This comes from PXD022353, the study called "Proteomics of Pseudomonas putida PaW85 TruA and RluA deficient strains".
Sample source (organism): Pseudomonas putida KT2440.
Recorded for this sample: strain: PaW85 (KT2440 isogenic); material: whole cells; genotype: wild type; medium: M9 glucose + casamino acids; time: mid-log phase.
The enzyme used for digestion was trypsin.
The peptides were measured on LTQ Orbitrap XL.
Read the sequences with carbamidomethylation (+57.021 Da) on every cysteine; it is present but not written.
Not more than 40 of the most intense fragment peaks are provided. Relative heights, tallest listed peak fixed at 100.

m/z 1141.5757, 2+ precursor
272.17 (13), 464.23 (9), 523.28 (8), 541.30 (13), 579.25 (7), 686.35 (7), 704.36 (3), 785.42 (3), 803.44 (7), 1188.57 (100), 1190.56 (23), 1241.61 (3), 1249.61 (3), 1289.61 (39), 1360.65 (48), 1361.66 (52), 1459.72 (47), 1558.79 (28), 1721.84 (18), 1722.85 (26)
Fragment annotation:
* 464.23 = y4
* 579.25 = y5
* 1188.57 = y11
* 1289.61 = y12
* 1360.65 = y13
* 1459.72 = y14
* 1558.79 = y15
* 1721.84 = y16
* 1361.66 = y13 iso1
* 1722.85 = y16 iso1
Likeliest peptide: STTGTLYVVATPIGNLDDMSAR (confidence 0.90)
Calculated mass: 2281.1260 Da
Precursor mass error: +4.7 ppm
Intensity explained: 81%
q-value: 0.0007
Source protein: Ribosomal RNA small subunit methyltransferase I (rsmI, A0A2S3WI62)
Residues the ladder does not order: S1-L6, P12-D17, M19-R22